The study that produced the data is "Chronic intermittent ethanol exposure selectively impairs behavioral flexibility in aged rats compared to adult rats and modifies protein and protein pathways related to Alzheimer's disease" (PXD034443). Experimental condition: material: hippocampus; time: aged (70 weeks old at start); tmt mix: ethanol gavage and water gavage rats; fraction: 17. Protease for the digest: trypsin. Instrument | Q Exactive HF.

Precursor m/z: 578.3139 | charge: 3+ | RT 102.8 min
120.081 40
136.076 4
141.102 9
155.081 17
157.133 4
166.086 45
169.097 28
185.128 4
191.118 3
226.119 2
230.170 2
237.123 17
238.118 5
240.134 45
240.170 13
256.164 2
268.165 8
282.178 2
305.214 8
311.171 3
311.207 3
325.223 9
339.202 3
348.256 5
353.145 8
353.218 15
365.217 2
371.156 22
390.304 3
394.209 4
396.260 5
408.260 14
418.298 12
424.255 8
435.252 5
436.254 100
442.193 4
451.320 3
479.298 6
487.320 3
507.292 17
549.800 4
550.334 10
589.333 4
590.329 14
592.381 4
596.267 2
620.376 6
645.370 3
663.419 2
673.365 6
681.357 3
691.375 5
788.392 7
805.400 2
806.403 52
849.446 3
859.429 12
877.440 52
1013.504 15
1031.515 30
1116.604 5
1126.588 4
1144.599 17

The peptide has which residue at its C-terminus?
Phenylalanine [F].

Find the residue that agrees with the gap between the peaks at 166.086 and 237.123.
Measured gap 71.037 versus residue mass 71.037: a match to alanine (A).

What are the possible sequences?
[TMTpro]-MPGTDAPGIPAALAF
Certainty: confident, 99%
Other possibilities: none close

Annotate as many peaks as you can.
166.086 is y(1) | 237.123 is y(2) | 589.333 is y(6) | 436.254 is b(1) | 590.329 is b(3) | 691.375 is b(4) | 806.403 is b(5) | 877.440 is b(6) | 1031.515 is b(8) | 1144.599 is b(9) | 673.365 is b(4)-H2O | 788.392 is b(5)-H2O | 859.429 is b(6)-H2O | 1013.504 is b(8)-H2O | 1126.588 is b(9)-H2O | 408.260 is a(1) | 849.446 is a(6) | 1116.604 is a(9) | 141.102 is int AP-CO | 155.081 is int PG | 157.133 is int AL-CO | 169.097 is int AP | 185.128 is int AL | 226.119 is int APG | 240.134 is int PAA | 256.164 is int AAL | 268.165 is int PGI | 282.178 is int IPA | 339.202 is int APGI | 353.218 is int IPAA | 365.217 is int PGIP | 371.156 is int PGTD | 424.255 is int PAALA | 442.193 is int PGTDA | 507.292 is int PGIPAA | 120.081 is immonium F | 305.214 is intact tag

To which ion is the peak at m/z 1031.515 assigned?
mz=1031.515; ion=b(8); description=the first 8 residues (MPGTDAPG), charge 1+